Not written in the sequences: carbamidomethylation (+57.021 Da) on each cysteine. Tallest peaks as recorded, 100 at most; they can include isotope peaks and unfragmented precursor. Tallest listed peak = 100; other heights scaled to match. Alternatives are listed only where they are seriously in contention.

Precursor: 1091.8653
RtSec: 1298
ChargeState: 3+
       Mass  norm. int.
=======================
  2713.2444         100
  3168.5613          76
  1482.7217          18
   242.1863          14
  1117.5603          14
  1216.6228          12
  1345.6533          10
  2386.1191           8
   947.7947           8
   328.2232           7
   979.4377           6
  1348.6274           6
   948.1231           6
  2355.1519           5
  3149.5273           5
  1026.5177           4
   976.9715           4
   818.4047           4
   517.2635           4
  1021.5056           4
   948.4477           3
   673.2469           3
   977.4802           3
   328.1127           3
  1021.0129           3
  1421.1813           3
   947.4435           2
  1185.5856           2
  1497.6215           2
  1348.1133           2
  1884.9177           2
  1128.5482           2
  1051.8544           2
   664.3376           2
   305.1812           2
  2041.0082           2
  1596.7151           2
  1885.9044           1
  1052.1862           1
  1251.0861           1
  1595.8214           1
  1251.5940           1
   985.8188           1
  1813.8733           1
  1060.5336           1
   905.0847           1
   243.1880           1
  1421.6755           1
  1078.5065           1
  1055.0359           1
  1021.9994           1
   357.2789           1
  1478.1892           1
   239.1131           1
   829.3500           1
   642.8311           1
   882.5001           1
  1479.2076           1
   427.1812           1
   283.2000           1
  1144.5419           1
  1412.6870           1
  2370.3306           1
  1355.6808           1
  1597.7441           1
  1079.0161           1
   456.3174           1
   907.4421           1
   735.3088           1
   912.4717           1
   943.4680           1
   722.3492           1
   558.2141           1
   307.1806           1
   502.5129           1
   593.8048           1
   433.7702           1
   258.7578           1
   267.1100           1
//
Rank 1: unassigned
Neutral mass: 3272.574 Da

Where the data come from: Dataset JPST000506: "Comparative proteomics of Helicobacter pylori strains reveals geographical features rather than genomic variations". Experimental condition: organism: Helicobacter pylori. Proteins were digested with trypsin.